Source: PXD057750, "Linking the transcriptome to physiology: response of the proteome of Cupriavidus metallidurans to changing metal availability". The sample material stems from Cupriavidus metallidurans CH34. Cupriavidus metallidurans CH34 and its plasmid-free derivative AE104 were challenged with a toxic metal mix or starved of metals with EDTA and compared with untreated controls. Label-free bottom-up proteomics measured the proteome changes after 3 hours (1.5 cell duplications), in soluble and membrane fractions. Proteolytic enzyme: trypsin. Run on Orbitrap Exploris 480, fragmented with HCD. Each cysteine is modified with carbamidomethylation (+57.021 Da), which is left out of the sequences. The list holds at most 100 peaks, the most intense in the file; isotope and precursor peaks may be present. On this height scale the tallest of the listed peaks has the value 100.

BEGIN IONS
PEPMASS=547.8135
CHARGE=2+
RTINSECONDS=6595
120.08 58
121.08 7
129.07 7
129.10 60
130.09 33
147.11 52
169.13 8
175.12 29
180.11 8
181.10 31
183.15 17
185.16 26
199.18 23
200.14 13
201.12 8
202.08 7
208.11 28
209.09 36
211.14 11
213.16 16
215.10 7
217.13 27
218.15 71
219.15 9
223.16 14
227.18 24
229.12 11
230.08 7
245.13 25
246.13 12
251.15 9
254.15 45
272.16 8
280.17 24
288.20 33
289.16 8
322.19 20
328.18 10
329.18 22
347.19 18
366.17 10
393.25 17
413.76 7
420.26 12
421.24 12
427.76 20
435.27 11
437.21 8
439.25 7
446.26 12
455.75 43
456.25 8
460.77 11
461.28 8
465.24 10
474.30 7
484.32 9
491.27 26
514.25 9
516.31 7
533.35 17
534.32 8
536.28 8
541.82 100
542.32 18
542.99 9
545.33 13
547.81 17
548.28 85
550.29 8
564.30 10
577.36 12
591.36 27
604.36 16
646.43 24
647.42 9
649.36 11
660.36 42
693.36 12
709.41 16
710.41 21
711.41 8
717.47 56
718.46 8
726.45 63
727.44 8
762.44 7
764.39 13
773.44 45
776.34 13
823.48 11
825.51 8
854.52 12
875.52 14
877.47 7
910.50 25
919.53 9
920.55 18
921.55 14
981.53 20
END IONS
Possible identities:
1. LAHIDVVEAK | almost certain, 99%
Mods: none | Calculated monoisotopic mass: 1093.6132 Da | Intensity explained: 32% | Bonds covered: 9 of 9 | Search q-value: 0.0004 | From protein: Peptidase M20 dimerisation domain-containing protein (Rmet_3665, Q1LH39) | Species: Cupriavidus metallidurans | Residues whose order the peaks leave open: none
Annotated peaks: y1 at 147.11; y2 at 218.15; y3 at 347.19; y4 at 446.26; y5 at 545.33; y6 at 660.36; y7 at 773.44; y8 at 910.50; y8++ at 455.75; y9 at 981.53; y9++ at 491.27; b3 at 322.19; b4 at 435.27; b5 at 550.29; b6 at 649.36; b8 at 877.47; b8++ at 439.25; y1-H2O at 129.10; y1-NH3 at 130.09; y2-H2O at 200.14; y2-NH3 at 201.12; y3-H2O at 329.18; prec++ at 547.81; internal IDV at 328.18; internal HID at 366.17; internal AHID at 437.21; internal HIDV at 465.24; y8++ M+1 at 456.25